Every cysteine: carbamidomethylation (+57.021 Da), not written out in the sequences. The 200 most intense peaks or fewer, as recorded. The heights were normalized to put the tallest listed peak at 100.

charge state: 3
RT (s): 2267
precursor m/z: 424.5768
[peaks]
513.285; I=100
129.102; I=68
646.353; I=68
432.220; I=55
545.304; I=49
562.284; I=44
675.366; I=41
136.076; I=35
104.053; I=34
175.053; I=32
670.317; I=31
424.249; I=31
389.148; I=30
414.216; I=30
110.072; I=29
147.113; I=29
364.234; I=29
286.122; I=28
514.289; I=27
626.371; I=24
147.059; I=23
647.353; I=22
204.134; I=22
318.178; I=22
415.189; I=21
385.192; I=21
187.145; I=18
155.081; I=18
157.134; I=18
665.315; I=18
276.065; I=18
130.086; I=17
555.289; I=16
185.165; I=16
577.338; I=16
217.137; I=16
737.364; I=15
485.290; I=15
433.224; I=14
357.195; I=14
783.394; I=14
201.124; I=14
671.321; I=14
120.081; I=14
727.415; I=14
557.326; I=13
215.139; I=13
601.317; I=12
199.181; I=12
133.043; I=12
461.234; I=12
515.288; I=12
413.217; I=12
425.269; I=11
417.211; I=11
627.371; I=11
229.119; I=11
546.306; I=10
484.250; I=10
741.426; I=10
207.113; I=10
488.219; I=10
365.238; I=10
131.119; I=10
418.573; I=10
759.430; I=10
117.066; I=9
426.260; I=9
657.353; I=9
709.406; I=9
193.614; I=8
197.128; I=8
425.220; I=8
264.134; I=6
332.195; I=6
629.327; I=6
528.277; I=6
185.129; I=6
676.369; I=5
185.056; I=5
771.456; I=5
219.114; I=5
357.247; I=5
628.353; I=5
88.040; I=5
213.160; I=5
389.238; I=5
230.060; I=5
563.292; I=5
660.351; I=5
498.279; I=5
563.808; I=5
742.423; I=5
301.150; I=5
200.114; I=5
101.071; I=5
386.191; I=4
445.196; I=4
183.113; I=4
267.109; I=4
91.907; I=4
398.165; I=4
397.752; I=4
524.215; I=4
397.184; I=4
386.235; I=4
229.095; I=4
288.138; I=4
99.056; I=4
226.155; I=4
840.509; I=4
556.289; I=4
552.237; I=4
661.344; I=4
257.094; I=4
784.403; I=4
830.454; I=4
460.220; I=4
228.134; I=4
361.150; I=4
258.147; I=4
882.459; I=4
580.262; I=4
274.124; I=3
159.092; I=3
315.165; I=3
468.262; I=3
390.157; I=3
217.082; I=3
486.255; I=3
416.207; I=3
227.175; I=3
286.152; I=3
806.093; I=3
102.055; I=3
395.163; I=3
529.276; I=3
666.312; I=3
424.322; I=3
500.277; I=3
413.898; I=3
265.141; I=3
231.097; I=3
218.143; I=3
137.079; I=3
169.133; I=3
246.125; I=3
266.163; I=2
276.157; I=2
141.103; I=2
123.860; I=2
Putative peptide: KPGMVLTLNNGK, firm
Modifications: none | Theoretical neutral mass: 1270.7067 Da | Precursor mass error: +1.4 ppm | Matched intensity: 43% | Cleavages seen: 9 of 11 | Protein's organism: Homo sapiens | Observed mass: 1270.709 Da
Marked peaks: 513.285 = b5, 129.102 = y1-18, 646.353 = y6, 432.220 = y4, 545.304 = y5, 104.053 = imm. M, 414.216 = b4, 147.113 = y1, 286.122 = PGM internal, 514.289 = b5+i, 626.371 = b6, 647.353 = y6+i, 204.134 = y2, 318.178 = y3, 415.189 = y4-17, 385.192 = PGMV internal, 130.086 = y1-17, 485.290 = a5, 433.224 = y4+i, 727.415 = b7, 515.288 = b5+2i, 627.371 = b6+i, 546.306 = y5+i, 741.426 = y7-18, 418.573 = prec-18^3, 759.430 = y7, 709.406 = b7-18, 629.327 = y6-17, 528.277 = y5-17, 742.423 = y7-18+i, 301.150 = y3-17, 288.138 = GMV internal, 226.155 = b2, 840.509 = b8, 315.165 = y6-17^2

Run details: Sample species: Homo sapiens. Conditions of this sample: strain: U2OS; treatment: hydroxyurea; time: 2 h; extract: His10-SUMO-2 conjugate purification (denaturing). Cleavage enzyme: trypsin. Fragmentation type: HCD.